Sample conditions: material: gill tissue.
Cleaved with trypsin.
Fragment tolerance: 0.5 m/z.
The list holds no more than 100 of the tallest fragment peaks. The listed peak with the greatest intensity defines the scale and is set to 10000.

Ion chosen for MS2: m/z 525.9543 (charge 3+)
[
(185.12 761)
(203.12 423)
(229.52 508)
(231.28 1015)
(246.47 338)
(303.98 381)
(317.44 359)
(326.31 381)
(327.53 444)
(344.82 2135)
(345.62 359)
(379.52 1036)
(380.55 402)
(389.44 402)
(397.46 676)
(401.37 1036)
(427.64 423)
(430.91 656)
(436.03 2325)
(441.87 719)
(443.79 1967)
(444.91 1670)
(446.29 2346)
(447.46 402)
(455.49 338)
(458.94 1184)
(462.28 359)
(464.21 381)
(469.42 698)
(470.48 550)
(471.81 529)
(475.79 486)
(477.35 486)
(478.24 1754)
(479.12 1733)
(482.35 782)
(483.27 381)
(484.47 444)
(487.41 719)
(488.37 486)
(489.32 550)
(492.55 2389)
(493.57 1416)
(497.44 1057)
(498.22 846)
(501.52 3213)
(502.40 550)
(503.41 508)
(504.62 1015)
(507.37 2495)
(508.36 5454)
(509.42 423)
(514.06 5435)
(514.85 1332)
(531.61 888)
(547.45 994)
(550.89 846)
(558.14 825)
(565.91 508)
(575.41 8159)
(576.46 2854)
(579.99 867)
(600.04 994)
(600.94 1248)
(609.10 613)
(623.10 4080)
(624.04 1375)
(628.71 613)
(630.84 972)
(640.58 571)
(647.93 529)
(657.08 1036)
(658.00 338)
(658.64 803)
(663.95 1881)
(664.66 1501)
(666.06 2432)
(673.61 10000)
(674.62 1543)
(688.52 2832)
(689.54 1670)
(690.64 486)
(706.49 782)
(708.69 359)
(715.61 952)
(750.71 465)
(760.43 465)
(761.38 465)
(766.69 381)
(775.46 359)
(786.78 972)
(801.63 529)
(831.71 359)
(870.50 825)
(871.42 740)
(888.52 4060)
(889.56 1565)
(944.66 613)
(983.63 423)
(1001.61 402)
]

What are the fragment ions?
- y4, 446.29
- y5 +E, 575.41
- y6 +L, 688.52
- y6++, 344.82
- y7 +L, 801.63
- y7++, 401.37
- y8++ +D, 458.94
- y11++ +SKL, 623.10
- y12++ +T, 673.61
- b2 +DD, 231.28
- b5 +TSK, 547.45
- b7 +LD, 775.46
- b8 +L, 888.52
- b9 +L, 1001.61
- b9++, 501.52
- b10++ +E, 565.91
- b12++ +SL, 666.06
- b13++ +V, 715.61
- b8-H2O, 870.50
- b8-H2O++, 436.03
- b9-H2O++, 492.55
- b12-H2O++, 657.08
- a2, 203.12
- y4 isotope, 447.46
- y5 isotope, 576.46
- y6 isotope, 689.54
- b8 isotope, 889.56

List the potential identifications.
DDTSKLDLLESLVK, 0.99